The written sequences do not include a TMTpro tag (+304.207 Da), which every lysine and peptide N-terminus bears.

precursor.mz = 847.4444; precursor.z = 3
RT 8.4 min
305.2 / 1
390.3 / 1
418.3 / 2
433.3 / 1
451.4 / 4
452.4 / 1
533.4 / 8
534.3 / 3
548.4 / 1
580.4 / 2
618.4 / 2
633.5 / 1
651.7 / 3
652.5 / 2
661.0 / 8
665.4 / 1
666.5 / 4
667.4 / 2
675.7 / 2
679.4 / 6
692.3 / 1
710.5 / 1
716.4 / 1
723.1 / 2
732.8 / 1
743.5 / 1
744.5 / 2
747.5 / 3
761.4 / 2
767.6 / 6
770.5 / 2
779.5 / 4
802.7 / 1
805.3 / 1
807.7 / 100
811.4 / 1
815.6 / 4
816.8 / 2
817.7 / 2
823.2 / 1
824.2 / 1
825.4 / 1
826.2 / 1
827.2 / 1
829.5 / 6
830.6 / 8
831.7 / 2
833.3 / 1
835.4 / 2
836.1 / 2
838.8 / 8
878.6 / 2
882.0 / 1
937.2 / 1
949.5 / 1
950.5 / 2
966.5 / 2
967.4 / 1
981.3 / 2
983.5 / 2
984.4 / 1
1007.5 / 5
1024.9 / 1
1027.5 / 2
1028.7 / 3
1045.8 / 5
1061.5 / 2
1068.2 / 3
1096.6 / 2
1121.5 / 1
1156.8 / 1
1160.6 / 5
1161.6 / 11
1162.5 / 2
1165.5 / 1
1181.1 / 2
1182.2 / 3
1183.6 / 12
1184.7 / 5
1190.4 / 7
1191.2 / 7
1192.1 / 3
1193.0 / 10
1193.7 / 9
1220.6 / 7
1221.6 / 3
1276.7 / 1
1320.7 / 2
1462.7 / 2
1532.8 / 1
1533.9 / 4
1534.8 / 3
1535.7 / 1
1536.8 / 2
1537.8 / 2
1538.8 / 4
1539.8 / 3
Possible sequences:
#1 TSSAQVEGGVHSLH[Oxidation]SYEK, 0.70
What each peak is: 451.4: y1, 452.4: y1 iso1, 661.0: y8^2, 679.4: b11^2, 723.1: b12^2, 767.6: y11^2, 779.5: b5, 830.6: y4, 831.7: y4 iso1, 966.5: y5-NH3, 967.4: y5-NH3 iso1, 1007.5: b7, 1045.8: b17^2, 1068.2: y17^2, 1183.6: y7, 1184.7: y7 iso1, 1220.6: b10, 1221.6: b10 iso1, 1320.7: y8, 1533.9: y11, 1534.8: y11 iso1

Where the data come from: Organism of origin: Homo sapiens. Conditions of this sample: strain: HEK293T; material: cultured cells; extract: AHA-labelled newly synthesized proteins, streptavidin enrichment. Protein cleavage by trypsin. MS2 spectra: CID, acquired on Orbitrap Fusion Lumos. MS2 resolution: low (0.5 m/z tolerance).